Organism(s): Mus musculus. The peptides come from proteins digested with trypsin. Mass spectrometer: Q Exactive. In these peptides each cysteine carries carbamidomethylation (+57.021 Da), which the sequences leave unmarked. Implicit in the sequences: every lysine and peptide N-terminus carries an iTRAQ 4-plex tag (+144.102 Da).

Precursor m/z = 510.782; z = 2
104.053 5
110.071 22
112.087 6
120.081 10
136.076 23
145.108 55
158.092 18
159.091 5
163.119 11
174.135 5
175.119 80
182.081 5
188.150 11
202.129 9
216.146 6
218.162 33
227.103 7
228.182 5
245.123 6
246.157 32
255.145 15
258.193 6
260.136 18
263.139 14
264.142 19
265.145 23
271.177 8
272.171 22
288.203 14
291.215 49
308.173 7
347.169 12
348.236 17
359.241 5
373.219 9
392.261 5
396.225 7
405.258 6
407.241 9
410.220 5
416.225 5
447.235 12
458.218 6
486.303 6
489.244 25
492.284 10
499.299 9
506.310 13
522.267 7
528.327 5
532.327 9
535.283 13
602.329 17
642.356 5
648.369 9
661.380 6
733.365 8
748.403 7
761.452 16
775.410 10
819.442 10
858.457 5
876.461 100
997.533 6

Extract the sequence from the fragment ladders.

Converting the precursor at m/z 510.782 (2+) to neutral mass gives 1019.549 Da.

The y series is read from the C-terminus and starts from water plus a proton (19.018):
y1 175.119: +156.101 = R
y2 288.203: +113.084 = L/I
y4 532.327: +244.124 = a gap that fits F + P, or L/I + M (order open)
y5 661.380: +129.053 = E
y6 748.403: +87.023 = S
y7 819.442: +71.039 = A
From the end of the y ladder to the whole peptide (MH+): 201.11 = G with the terminal +144.10

b fragments, read from the N-terminus, starting with one proton (1.007):
b1 202.129: +201.122 = G with the terminal +144.10
b(n) 489.244: +287.115 = a gap that fits T + W (order open)
b(n) 602.329: +113.085 = L/I
b(n) 733.365: +131.036 = M
Gap from the last b ion to MH+ - H2O: 269.18 = a gap that fits L/I + R (order open)

The matched peptide reads GASEIMLR and has a calculated mass of 1019.556 Da. The masses do not tell L from I, so that choice is not read from the ladders.

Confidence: confident
Explained peaks: y(1) = 175.119, intact tag = 145.108, b(4) = 489.244, y(1)-NH3 = 158.092, b(5) = 602.329, y(2) = 288.203, y(7) = 819.442, b(1) = 202.129, y(4) = 532.327, b(6) = 733.365, y(2)-NH3 = 271.177, y(6) = 748.403, immonium R-NH3 = 112.087, y(5) = 661.380, a(1) = 174.135, immonium M = 104.053, y(7)++ = 410.220